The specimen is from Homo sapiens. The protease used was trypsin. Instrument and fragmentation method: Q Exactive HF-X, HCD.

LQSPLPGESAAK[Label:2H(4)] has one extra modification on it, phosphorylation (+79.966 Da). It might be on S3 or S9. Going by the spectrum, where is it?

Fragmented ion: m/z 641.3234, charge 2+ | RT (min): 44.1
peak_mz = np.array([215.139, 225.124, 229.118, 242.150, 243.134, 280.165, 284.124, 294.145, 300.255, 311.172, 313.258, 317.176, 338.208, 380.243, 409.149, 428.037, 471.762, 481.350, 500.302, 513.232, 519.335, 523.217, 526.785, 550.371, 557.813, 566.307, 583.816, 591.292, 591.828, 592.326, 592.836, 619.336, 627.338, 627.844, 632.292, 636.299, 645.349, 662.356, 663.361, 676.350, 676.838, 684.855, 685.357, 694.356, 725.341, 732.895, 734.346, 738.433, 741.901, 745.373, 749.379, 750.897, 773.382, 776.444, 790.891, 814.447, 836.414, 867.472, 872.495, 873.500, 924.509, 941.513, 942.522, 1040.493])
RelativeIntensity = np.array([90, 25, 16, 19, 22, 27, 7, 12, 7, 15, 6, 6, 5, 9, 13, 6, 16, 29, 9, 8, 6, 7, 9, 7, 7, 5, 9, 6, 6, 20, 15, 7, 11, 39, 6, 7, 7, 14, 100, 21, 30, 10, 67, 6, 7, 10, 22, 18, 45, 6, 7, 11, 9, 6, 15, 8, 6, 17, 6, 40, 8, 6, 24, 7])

The location is S3: LQS[Phospho]PLPGESAAK[Label:2H(4)]. Judged by b3 at 409.149, y7 at 663.361 and y9 at 873.500, the fit is to S3 and not to S9.

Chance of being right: 99%
Fragment annotation: b2-NH3 = 225.124; b2 = 242.150; internal PGE = 284.124; b3-H3PO4 = 311.172; y4 = 380.243; b3 = 409.149; y10-H3PO4 2+ = 471.762; internal PGESAA = 513.232; y6 = 566.307; y7-H2O = 645.349; y7 = 663.361; y8 = 776.444; y9 = 873.500; y10-H3PO4 = 942.522; y10 = 1040.493